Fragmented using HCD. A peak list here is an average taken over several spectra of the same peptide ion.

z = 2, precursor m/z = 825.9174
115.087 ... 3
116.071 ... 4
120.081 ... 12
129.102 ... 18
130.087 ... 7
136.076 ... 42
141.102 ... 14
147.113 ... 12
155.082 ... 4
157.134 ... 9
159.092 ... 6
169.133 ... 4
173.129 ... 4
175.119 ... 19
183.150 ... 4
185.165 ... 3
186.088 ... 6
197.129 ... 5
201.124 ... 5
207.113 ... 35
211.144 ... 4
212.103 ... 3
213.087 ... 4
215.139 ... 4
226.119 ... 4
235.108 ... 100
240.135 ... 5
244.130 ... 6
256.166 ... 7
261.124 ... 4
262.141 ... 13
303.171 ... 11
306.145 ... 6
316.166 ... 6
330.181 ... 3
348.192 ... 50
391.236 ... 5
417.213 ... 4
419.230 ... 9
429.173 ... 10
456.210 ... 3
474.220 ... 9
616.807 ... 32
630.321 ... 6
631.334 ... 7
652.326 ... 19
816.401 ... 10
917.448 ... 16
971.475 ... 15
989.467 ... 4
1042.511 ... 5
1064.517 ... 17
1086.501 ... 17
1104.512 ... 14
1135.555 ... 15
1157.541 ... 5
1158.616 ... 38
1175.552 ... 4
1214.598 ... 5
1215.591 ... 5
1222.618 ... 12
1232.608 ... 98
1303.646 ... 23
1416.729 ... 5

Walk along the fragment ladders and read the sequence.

The precursor, m/z 825.9174 with charge state 2+, has neutral mass 1649.820 Da.

We read the y series from the C-terminus, starting from water plus a proton (19.018):
y1 147.113: +128.095 = K
y2 262.141: +115.028 = D
y4 474.220: +212.079 = a gap, perhaps D + P
y5 630.321: +156.101 = R
y6 816.401: +186.080 = W
y7 917.448: +101.047 = T
y8 1064.517: +147.069 = F
y9 1135.555: +71.038 = A
y10 1232.608: +97.053 = P
y11 1303.646: +71.038 = A
y12 1416.729: +113.083 = L/I
From the end of the y ladder to the whole peptide (MH+): 234.10 = a gap, perhaps A + Y, or F + S, or H + P

From a start of one proton (1.007), the b ions read from the N-terminal end:
b2 235.108: +234.101 = a gap, perhaps A + Y, or F + S, or H + P
b3 348.192: +113.084 = L/I
b4 419.230: +71.038 = A

The steps fix [gap 234.101]LAPAFTWR[gap 212.079]DK, where a mass stands for residues that they leave open. L stands for leucine or isoleucine, which have the same mass.

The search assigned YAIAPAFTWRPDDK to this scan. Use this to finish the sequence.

YA accounts for the 234.101 gap (calc. 234.100).
PD accounts for the 212.079 gap (calc. 212.080).
Whole peptide: calculated 1649.820 Da, measured 1649.820.

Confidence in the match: 99%
Explained peaks: 120.081: immonium F; 129.102: y1-H2O+; 130.087: y1-NH3+; 136.076: immonium Y; 147.113: y1+; 159.092: immonium W; 207.113: a2+; 213.087: int(PD); 235.108: b2+; 240.135: int(APA); 244.130: y2-H2O+; 256.166: int(AIA); 262.141: y2+; 316.166: int(PAF); 330.181: b3-H2O+; 348.192: b3+; 391.236: a4+; 417.213: int(PAFT); 419.230: b4+; 456.210: y4-H2O+; 474.220: y4+; 616.807: y10++; 630.321: y5+; 652.326: y11++; 816.401: y6+; 917.448: y7+; 1064.517: y8+; 1135.555: y9+; 1214.598: y10-H2O+; 1215.591: y10-NH3+; 1232.608: y10+; 1303.646: y11+; 1416.729: y12+